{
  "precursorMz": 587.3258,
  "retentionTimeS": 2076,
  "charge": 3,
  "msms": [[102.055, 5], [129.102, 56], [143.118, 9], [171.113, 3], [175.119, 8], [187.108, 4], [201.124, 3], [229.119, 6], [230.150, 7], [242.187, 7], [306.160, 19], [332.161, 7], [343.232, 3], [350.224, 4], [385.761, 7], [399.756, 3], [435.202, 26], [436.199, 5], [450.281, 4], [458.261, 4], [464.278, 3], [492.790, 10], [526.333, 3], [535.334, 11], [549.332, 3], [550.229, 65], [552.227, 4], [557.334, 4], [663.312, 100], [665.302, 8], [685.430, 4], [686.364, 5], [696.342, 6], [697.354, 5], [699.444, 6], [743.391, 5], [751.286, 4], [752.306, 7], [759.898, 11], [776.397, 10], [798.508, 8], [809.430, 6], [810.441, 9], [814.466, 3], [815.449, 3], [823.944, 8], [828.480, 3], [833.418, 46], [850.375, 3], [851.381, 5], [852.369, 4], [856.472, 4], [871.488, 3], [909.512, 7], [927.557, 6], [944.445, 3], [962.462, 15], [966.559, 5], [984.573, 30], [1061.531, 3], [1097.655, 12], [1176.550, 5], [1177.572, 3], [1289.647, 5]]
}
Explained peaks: y1 (175.119) | y2 (306.160) | y3 (435.202) | y4 (550.229) | y5 (663.312) | y5^2+ (332.161) | y6 (776.397) | y7 (833.418) | y8 (962.462) | y9 (1061.531) | y10 (1176.550) | y11 (1289.647) | y13^2+ (759.898) | y14^2+ (823.944) | b2 (242.187) | b3 (343.232) | b6 (699.444) | b6^2+ (350.224) | b7 (798.508) | b7^2+ (399.756) | b8 (927.557) | b8^2+ (464.278) | b9 (984.573) | b9^2+ (492.790) | b10 (1097.655) | b10^2+ (549.332) | y8-18 (944.445) | b9-18 (966.559) | internal-GI-28 (143.118) | internal-GI (171.113) | internal-LD-28 (201.124) | internal-LD (229.119) | internal-KT (230.150) | internal-TKLD (458.261) | immonium E (102.055)
Likeliest peptide: LKTKLDVEGILDEMR
Estimated confidence: 99%
Runners-up: none found
Chemical formula: C76H134N20O25S; Calculated monoisotopic mass: 1758.9550 Da; Mass error: +0.3 ppm; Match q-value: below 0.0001; Source protein: Small ribosomal subunit protein bS21 (rpsU, B2UNE2); Residues the ladder does not order: none

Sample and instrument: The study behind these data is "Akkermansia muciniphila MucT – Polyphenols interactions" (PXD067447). The sample under study is from Akkermansia muciniphila ATCC BAA-835. The sample: strain: MucT (ATCC BAA-835); material: cells; medium: basal medium; treatment: vehicle control; time: 21 h. Cleaved with trypsin. The peptide ions were fragmented by HCD; the mass spectrometer was Orbitrap Exploris 480.